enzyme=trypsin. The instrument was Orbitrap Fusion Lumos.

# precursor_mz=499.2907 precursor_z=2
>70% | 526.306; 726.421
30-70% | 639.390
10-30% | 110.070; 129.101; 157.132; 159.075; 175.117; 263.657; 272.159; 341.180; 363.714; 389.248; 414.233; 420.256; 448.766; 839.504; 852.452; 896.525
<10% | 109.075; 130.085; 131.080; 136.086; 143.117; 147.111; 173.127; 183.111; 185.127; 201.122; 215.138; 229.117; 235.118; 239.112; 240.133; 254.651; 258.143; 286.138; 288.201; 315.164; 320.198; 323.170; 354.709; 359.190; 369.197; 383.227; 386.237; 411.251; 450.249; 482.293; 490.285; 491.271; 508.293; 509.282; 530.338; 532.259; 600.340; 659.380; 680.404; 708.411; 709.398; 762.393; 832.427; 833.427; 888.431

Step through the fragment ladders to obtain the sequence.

The precursor is at m/z 499.2907, its charge is 2+, and its neutral mass is 996.567 Da.

With water plus a proton (19.018) as the starting point, the y ladder from the C-terminus reads:
y1 175.117: +156.099 = R
y2 288.201: +113.084 = L/I
y3 389.248: +101.047 = T
y4 526.306: +137.058 = H
y5 639.390: +113.084 = L/I
y6 726.421: +87.031 = S
y7 839.504: +113.083 = L/I
y8 896.525: +57.021 = G
Delta mass, final y ion to intact peptide (MH+): 101.05 = T

The b series goes from the N-terminus, and its starting value is a proton (1.007):
b2 159.075: +158.068 = perhaps A + S, or G + T (order unknown)
b3 272.159: +113.084 = L/I
b4 359.190: +87.031 = S

The matched peptide reads TGLSIHTIR and has a calculated mass of 996.572 Da. Note that the steps do not separate L from I.

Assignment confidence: very high
Annotated peaks: {"immonium H": 110.070, "a2": 131.080, "b2": 159.075, "int LS-CO": 173.127, "y1": 175.117, "int LS-H2O": 183.111, "int LS": 201.122, "int TI": 215.138, "int HT": 239.112, "int GLS-H2O": 240.133, "y4-H2O 2+": 254.651, "int GLS": 258.143, "y4 2+": 263.657, "b3": 272.159, "y2": 288.201, "y5 2+": 320.198, "b4-H2O": 341.180, "y6-H2O 2+": 354.709, "b4": 359.190, "y6 2+": 363.714, "y3": 389.248, "y7-H2O 2+": 411.251, "y7 2+": 420.256, "y8 2+": 448.766, "parent-H2O 2+": 490.285, "y4-H2O": 508.293, "y4-NH3": 509.282, "y4": 526.306, "y5": 639.390, "y6-H2O": 708.411, "y6-NH3": 709.398, "y6": 726.421, "y7": 839.504, "y8": 896.525}